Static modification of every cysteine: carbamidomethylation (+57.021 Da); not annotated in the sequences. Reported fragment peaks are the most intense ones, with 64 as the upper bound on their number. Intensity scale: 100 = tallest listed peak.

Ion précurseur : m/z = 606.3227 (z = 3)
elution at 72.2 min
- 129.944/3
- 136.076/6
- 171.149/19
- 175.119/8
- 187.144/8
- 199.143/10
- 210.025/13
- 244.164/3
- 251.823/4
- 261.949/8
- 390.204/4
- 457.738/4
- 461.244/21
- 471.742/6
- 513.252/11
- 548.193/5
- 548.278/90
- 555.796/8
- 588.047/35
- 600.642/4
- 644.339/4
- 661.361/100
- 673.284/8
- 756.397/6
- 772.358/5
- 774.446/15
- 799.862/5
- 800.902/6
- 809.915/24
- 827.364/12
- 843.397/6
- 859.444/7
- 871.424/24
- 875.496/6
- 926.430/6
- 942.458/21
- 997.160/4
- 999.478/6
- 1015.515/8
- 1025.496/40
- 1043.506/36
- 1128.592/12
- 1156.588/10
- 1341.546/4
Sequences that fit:
1. VVGDRGTADATILSANTR | 0.99
PTMs: none
Calculated monoisotopic mass: 1815.9439 Da
Mass error: +1.3 ppm
Matched intensity: 75%
Bond coverage: 11 of 17
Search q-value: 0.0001
Observed mass: 1815.946 Da
Labelled peaks:
- 129.944/3 <none>
- 136.076/6 <none>
- 171.149/19 <a2>
- 175.119/8 <y1>
- 187.144/8 <none>
- 199.143/10 <b2>
- 210.025/13 <none>
- 244.164/3 <none>
- 251.823/4 <none>
- 261.949/8 <none>
- 390.204/4 <y3>
- 457.738/4 <none>
- 461.244/21 <y4>
- 471.742/6 <none>
- 513.252/11 <b11-H2O^2+>
- 548.193/5 <none>
- 548.278/90 <y5>
- 555.796/8 <none>
- 588.047/35 <none>
- 600.642/4 <parent-NH3^3+>
- 644.339/4 <y6-NH3>
- 661.361/100 <y6>
- 673.284/8 <none>
- 756.397/6 <b8>
- 772.358/5 <none>
- 774.446/15 <y7>
- 799.862/5 <none>
- 800.902/6 <y16-H2O^2+>
- 809.915/24 <y16^2+>
- 827.364/12 <none>
- 843.397/6 <none>
- 859.444/7 <y17^2+>
- 871.424/24 <b9>
- 875.496/6 <y8>
- 926.430/6 <none>
- 942.458/21 <b10>
- 997.160/4 <none>
- 999.478/6 <none>
- 1015.515/8 <a11>
- 1025.496/40 <b11-H2O>
- 1043.506/36 <b11>
- 1128.592/12 <a12>
- 1156.588/10 <b12>
- 1341.546/4 <none>

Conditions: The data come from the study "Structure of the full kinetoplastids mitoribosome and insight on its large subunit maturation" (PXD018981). Organisms in this study: Leishmania tarentolae and Trypanosoma cruzi cruzi. Protein cleavage by trypsin. The spectra were recorded on Q Exactive.